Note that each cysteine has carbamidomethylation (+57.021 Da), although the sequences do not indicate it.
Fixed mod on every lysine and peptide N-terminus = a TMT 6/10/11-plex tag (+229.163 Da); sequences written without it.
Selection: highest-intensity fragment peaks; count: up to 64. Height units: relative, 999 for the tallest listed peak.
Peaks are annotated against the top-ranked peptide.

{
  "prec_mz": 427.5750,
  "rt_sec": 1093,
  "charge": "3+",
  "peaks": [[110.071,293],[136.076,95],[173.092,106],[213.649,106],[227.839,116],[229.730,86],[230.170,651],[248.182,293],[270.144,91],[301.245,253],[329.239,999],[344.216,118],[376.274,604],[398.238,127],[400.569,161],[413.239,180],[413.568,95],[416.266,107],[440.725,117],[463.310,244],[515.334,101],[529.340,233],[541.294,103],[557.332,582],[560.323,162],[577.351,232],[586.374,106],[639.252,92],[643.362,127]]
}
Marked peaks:
whole tag: 230.17
a1: 301.25
b1: 329.24
y1: 376.27
y2: 463.31
a3: 529.34
b3: 557.33
y3-17: 560.32
y3: 577.35
Putative IDs:
1. VPMM(ox)NSK - 95%
PTMs: oxidation on M4; Elemental formula: C49[13C]8H99N11[15N]2O15S2; Share of listed intensity explained: 60%; Backbone bonds with an ion: 5 of 6; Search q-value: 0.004; Source protein: Plasma protease C1 inhibitor (SERPING1, P05155); Organism: Homo sapiens; Neutral mass: 1279.703 Da; Order not shown by the fragments: P2-M3

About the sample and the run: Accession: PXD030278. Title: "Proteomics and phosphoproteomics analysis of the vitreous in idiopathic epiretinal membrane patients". Organism of origin: Homo sapiens. Conditions of this sample: material: vitreous humor. Digestion protease: trypsin. Fragmentation was carried out by HCD, with Orbitrap Exploris 480 as the instrument.